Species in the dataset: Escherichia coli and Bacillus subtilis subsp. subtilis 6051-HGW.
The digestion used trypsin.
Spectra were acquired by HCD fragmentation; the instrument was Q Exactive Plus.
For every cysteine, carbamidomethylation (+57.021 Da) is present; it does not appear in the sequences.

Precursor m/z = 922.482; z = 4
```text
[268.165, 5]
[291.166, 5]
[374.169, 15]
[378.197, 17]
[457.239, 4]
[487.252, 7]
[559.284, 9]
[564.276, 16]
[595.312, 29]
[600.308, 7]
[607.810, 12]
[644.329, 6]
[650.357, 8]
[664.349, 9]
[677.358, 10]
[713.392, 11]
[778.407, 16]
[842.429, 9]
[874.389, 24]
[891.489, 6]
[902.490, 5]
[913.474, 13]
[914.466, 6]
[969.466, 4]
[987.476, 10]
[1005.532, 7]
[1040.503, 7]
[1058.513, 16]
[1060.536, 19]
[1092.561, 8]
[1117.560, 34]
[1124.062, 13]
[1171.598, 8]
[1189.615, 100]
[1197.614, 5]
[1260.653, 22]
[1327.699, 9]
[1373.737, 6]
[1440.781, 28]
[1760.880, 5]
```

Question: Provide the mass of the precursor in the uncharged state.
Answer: 3685.899 Da; that is (m/z − 1.00728) times 4.

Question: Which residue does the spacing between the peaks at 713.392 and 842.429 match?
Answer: Here the gap is 129.037, a match for glutamate (E) with its residue mass of 129.043.

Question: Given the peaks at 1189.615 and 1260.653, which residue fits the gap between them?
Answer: Gap 71.038: alanine (A), residue mass 71.037.

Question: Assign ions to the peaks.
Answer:
1189.62,y11
1117.56,b11
595.31,y11^2
1440.78,b14
1260.65,y12
1060.54,b10
378.20,y4
564.28,y5
778.41,y7
374.17,int PEF
913.47,b9
1124.06,y22^2
607.81,b12^2
713.39,b7
677.36,y6
1327.70,b13
664.35,b13^2
559.28,b11^2
842.43,b8
1092.56,y10
1171.60,y11-H2O
1005.53,y9
600.31,b6
487.25,int LPEF
1373.74,y13
891.49,y8
1760.88,y18
291.17,y3
268.17,int GPL
457.24,b9^2

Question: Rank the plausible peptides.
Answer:
  KASQNAIEAFGPLLPEFLGGSADLAPSNLTLWSGSK, probability 0.99

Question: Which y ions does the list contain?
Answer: y3, y4, y5, y6, y7, y8, y9, y10, y11, y12, y13, y18 and y22.